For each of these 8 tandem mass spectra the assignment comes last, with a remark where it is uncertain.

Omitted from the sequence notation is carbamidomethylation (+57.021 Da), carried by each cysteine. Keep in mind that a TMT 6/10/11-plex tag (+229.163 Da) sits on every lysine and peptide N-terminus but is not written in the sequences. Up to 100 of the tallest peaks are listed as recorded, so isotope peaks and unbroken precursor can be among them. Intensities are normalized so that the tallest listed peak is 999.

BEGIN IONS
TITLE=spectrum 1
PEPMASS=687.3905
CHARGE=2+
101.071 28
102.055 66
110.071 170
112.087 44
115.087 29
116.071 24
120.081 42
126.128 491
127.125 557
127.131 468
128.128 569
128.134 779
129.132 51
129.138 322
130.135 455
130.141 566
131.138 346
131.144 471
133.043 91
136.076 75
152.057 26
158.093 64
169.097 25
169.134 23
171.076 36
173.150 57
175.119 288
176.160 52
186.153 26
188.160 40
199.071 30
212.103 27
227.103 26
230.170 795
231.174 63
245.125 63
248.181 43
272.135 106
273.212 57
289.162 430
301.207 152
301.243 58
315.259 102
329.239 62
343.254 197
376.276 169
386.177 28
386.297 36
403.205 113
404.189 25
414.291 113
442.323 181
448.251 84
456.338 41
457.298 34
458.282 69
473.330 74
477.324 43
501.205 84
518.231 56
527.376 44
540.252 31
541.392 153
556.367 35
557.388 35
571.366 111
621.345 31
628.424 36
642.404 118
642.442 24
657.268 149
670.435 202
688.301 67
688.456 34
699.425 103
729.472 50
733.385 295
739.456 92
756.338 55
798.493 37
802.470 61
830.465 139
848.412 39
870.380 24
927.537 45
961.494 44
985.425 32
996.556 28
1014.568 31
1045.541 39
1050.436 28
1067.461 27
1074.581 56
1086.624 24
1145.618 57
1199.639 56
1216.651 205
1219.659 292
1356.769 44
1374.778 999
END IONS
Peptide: no peptide assigned

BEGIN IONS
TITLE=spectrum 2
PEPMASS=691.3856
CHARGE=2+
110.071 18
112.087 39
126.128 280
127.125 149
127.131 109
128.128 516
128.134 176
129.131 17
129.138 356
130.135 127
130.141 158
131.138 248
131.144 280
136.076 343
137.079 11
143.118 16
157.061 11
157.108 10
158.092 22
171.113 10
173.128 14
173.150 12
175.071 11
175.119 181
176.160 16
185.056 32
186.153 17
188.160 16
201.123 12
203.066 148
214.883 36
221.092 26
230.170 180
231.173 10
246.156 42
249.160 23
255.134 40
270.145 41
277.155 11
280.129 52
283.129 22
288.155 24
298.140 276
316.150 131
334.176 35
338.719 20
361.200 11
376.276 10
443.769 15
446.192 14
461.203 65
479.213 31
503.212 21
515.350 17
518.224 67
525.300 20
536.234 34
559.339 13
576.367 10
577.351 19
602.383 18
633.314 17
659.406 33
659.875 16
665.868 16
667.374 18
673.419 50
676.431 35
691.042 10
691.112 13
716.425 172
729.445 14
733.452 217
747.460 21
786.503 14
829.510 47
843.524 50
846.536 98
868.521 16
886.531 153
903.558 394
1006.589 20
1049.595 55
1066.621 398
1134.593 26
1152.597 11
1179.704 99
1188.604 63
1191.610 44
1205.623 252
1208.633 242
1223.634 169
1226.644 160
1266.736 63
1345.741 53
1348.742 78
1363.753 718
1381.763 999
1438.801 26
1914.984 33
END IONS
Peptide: not identified

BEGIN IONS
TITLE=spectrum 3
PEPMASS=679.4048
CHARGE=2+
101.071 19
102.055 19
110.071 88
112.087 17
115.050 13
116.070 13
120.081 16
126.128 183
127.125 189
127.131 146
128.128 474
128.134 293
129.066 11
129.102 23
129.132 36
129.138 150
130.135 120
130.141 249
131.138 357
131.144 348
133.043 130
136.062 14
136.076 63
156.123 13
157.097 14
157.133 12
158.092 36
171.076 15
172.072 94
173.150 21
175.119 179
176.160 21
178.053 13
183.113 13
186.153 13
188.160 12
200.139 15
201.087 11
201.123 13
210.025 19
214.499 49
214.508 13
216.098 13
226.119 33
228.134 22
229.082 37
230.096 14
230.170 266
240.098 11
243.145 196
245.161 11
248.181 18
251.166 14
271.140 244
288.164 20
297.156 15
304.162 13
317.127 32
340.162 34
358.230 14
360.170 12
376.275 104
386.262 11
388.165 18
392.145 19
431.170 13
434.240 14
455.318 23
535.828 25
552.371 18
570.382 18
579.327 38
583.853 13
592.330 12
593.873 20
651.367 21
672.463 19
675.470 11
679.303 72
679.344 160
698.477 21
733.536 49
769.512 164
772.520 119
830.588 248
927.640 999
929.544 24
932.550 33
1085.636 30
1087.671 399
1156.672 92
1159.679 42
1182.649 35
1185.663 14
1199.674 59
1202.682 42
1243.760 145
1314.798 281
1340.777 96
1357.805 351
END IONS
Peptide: unassigned

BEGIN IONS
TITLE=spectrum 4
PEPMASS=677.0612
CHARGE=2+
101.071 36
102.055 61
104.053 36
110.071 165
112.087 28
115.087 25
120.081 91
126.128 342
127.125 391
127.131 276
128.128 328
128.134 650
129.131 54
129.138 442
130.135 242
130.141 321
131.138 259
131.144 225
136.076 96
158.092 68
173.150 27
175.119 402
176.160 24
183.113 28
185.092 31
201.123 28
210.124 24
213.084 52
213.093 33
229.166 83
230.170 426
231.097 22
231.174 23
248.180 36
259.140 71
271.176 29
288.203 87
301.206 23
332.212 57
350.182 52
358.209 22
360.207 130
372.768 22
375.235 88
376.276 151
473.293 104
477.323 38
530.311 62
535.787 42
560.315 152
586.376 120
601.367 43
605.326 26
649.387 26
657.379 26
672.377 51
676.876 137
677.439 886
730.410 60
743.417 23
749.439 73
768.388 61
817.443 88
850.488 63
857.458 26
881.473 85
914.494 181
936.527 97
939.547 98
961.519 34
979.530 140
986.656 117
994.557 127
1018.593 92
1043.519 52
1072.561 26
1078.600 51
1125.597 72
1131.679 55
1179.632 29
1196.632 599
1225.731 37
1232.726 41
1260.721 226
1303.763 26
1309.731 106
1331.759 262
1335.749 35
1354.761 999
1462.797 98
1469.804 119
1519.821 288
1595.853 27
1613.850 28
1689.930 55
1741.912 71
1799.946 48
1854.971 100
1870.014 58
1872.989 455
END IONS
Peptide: unassigned

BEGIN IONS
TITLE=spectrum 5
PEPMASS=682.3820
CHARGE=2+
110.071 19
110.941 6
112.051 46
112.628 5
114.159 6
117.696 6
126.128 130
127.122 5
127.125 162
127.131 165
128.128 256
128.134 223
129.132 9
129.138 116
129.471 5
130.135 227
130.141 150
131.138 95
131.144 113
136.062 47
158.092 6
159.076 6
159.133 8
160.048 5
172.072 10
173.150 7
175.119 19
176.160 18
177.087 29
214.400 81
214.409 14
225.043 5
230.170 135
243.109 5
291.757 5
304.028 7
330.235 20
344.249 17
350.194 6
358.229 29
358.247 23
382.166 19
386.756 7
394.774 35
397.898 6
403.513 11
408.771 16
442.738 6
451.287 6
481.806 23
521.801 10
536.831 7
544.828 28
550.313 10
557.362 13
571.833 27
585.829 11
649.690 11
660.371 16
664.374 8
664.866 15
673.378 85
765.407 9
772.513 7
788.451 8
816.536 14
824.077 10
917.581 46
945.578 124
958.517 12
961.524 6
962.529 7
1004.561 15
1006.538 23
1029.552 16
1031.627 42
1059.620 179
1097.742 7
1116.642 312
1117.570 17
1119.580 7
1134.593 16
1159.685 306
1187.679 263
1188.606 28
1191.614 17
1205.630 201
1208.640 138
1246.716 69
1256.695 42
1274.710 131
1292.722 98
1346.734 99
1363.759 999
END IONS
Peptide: QKTENGASA
How sure: fairly high, 90%
Intensity explained: 77%
Identified fragments: y2 177.087, y8 1006.538, b1 358.229, b3 816.536, b4 945.578, b5 1059.620, b6 1116.642, b7 1187.679, b8 1274.710, y2-H2O 159.076, b5-NH3^2+ 521.801, b6-NH3^2+ 550.313, b7-NH3^2+ 585.829, b8-H2O 1256.695, a1 330.235, a4 917.581, a5 1031.627, a7 1159.685, a8 1246.716, prec-H2O^2+ 673.378, prec 1363.759, int. NGA 243.109, cleaved tag 230.170, reporter ion 126.128, reporter ion 127.122, reporter ion 127.125, reporter ion 127.131, reporter ion 128.128, reporter ion 128.134, reporter ion 129.132, reporter ion 129.138, reporter ion 130.135, reporter ion 130.141, reporter ion 131.138, reporter ion 131.144

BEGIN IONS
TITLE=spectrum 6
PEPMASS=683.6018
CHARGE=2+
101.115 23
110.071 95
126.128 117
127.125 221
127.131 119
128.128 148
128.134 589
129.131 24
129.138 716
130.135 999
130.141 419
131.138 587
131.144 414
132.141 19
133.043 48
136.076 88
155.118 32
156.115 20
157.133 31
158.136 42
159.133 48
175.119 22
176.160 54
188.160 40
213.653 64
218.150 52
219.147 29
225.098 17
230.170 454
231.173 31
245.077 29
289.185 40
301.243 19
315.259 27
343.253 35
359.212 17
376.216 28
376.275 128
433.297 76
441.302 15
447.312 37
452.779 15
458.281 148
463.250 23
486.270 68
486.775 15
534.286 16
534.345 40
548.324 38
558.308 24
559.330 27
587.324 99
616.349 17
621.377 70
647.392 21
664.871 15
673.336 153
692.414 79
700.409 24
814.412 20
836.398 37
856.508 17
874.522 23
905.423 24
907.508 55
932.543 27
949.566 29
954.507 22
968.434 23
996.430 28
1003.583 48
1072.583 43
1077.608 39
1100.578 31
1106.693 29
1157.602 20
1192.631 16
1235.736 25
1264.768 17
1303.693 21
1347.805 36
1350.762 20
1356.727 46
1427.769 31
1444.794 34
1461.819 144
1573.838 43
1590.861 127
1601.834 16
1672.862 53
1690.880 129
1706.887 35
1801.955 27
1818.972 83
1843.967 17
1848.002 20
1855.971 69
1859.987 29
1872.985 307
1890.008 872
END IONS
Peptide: no peptide assigned

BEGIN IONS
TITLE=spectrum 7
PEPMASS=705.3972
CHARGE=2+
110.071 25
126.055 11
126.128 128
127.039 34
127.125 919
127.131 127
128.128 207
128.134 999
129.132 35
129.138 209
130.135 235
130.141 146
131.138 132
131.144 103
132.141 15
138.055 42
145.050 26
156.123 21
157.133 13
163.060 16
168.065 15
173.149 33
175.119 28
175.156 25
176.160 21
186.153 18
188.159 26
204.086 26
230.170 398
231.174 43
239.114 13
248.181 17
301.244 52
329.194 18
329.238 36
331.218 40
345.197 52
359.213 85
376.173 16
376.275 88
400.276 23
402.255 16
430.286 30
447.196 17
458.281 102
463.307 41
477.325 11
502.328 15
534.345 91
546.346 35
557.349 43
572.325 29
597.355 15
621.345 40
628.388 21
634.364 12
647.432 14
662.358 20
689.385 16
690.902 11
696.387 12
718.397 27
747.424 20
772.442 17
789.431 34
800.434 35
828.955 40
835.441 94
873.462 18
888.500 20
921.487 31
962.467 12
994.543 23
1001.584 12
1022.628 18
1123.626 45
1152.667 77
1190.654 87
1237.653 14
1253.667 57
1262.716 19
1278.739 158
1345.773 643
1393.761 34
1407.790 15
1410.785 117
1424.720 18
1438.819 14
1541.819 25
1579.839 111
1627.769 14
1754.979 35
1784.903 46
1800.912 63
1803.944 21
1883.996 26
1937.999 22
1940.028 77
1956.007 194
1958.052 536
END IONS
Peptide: no confident match

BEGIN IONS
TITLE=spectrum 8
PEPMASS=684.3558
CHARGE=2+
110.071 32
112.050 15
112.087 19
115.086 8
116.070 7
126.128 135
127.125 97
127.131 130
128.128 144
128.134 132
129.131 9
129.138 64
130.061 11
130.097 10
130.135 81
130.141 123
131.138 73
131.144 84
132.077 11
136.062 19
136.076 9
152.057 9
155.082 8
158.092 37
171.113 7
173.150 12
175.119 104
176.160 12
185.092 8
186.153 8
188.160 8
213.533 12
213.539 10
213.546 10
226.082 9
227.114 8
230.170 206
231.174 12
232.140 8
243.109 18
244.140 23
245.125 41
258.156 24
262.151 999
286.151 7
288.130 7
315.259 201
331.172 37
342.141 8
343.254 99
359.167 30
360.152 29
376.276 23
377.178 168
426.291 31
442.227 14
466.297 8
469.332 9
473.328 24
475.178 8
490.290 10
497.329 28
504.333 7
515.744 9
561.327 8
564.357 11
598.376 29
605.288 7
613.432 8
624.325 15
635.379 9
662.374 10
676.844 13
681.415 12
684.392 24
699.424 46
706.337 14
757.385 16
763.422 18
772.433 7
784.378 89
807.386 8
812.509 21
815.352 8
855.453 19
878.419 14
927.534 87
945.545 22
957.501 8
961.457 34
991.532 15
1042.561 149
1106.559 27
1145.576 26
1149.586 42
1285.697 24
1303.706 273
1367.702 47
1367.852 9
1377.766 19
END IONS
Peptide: unassigned

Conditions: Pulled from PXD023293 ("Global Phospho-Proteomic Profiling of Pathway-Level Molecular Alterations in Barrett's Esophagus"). Organism of origin: Homo sapiens. Proteins were proteolysed with trypsin. Spectra were acquired on Q Exactive HF-X. These are deconvoluted peaks, so an ion of higher charge, the precursor included, can appear at its 1+ m/z.